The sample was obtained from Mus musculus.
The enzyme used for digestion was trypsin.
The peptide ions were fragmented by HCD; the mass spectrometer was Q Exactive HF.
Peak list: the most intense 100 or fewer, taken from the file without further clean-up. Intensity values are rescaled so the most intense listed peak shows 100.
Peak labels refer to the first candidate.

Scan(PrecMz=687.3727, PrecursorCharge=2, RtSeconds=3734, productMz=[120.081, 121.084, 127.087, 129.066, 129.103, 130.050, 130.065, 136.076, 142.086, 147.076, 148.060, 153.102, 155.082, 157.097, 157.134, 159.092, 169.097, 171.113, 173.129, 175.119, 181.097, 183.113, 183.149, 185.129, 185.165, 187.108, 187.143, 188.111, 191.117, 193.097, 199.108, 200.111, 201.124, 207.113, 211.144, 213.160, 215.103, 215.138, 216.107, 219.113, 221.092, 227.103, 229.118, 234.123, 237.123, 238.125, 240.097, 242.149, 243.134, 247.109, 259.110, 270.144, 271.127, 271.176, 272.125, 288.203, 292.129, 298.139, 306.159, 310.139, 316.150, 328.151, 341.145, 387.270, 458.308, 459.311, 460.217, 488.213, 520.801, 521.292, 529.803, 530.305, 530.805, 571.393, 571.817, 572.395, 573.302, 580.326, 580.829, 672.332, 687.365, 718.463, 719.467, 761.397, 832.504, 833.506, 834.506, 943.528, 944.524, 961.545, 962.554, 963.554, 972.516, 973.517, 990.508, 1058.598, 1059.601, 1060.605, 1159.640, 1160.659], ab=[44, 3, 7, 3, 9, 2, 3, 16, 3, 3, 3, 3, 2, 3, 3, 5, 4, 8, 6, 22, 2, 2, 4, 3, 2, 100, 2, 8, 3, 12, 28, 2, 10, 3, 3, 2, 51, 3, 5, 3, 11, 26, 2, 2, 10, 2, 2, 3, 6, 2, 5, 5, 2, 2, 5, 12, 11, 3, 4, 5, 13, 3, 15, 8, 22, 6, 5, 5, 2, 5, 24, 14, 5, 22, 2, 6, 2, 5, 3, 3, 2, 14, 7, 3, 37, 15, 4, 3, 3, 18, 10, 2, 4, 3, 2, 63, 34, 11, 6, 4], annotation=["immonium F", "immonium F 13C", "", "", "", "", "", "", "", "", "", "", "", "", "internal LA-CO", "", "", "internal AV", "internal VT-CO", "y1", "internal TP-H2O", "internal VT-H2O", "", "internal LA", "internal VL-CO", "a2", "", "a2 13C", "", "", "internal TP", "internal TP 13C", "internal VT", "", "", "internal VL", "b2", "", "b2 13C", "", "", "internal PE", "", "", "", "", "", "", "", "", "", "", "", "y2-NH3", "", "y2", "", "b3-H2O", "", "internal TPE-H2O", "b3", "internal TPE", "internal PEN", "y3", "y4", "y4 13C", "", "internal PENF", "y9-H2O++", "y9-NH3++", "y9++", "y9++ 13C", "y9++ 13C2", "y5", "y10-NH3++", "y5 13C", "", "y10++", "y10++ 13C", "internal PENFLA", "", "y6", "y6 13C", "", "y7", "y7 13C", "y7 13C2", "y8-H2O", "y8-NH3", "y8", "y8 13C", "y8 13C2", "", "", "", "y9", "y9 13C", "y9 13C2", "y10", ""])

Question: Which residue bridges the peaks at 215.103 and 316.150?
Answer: Measured gap 101.047 versus residue mass 101.048: a match to threonine (T).

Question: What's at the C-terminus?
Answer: The residue is arginine (R).

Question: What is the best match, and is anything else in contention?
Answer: DVTPENFLAVLR
Estimated probability: 99%

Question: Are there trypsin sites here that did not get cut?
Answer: The peptide contains none.